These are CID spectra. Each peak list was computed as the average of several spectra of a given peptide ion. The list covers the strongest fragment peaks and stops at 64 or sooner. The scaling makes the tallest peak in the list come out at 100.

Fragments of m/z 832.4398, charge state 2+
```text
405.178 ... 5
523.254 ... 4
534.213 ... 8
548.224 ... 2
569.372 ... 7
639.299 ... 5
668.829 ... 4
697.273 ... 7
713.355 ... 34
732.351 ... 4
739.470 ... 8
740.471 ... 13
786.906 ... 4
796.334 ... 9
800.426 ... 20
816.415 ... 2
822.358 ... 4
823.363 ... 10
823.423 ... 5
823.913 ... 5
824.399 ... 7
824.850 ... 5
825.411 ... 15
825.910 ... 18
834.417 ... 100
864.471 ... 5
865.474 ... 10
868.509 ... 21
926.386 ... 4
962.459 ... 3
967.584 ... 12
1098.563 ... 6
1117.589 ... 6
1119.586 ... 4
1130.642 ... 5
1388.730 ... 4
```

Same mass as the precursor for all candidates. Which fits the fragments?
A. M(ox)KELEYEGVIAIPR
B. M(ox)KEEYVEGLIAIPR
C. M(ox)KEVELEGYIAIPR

Best fit: B
Match counts for b and y ions: 3 for A, 10 for B and 3 for C.

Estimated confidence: firm
Peak identities: 569.37 (y5); 739.47 (y7); 868.51 (y8); 967.58 (y9); 1130.64 (y10); 1388.73 (y12); 405.18 (b3); 534.21 (b4); 697.27 (b5); 796.33 (b6); 732.35 (b6-CH4SO); 800.43 (p-CH4SO++); 823.42 (p-H2O++); 823.91 (p-NH3++)